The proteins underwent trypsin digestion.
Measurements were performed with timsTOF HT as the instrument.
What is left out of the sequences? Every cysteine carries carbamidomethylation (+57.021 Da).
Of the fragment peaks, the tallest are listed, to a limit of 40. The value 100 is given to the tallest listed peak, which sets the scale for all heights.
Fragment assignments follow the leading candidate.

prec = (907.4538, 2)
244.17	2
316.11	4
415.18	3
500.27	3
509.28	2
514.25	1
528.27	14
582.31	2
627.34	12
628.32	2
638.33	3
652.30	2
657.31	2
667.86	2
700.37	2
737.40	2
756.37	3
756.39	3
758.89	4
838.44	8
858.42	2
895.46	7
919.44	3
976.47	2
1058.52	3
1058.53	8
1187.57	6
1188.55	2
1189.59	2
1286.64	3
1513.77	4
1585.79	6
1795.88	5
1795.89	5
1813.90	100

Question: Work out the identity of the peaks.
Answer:
m/z 244.17: y2
m/z 509.28: y4
m/z 638.33: y5
m/z 737.40: y6
m/z 838.44: y7
m/z 895.46: y8
m/z 1058.53: y9
m/z 1187.57: y10
m/z 1286.64: y11
m/z 700.37: y12^2
m/z 1585.79: y14
m/z 415.18: b4
m/z 528.27: b5
m/z 627.34: b6
m/z 756.39: b7
m/z 919.44: b8
m/z 976.47: b9
m/z 500.27: a5
m/z 1813.90: precursor
m/z 316.11: int EAD

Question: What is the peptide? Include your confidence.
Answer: VEADLVEYGTVEQHPK (confidence 99%)

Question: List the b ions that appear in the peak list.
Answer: b4, b5, b6, b7, b8 and b9.

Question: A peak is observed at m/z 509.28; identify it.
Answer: m/z 509.28 corresponds to y4, i.e. the last 4 residues (QHPK), charge 1+.

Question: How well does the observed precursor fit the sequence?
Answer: Using the theoretical m/z of 907.4520, one obtains an error of +2.0 ppm.